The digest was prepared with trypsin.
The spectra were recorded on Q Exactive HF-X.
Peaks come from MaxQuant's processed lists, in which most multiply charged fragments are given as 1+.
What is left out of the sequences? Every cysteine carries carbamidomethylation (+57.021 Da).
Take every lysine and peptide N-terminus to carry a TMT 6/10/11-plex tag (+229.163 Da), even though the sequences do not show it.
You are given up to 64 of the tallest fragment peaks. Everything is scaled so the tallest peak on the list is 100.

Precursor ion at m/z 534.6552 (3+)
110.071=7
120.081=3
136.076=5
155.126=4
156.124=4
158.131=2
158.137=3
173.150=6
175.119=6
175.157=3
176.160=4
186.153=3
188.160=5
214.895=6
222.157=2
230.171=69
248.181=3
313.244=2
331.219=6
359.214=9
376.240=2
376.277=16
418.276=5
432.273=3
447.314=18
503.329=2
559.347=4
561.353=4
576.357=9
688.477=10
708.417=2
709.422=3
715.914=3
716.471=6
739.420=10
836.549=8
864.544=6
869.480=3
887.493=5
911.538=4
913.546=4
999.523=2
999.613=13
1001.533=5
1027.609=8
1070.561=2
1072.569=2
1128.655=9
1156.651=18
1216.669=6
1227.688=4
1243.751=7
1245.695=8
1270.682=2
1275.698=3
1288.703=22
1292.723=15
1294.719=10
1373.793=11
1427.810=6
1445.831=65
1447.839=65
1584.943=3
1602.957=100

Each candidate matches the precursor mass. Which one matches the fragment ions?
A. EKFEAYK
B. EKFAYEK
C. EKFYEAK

Which one? C, EKFYEAK. The b and y ion matches total 6 for A, 6 for B and 8 for C.

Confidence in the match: 99%
Matched peaks: 230.171: whole tag; 447.314: y2; 376.277: y1; 688.477: a2; 739.420: y4; 576.357: y3; 359.214: b1; 1243.751: y6; 331.219: a1; 716.471: b2; 136.076: imm. Y; 432.273: b3++; 120.081: imm. F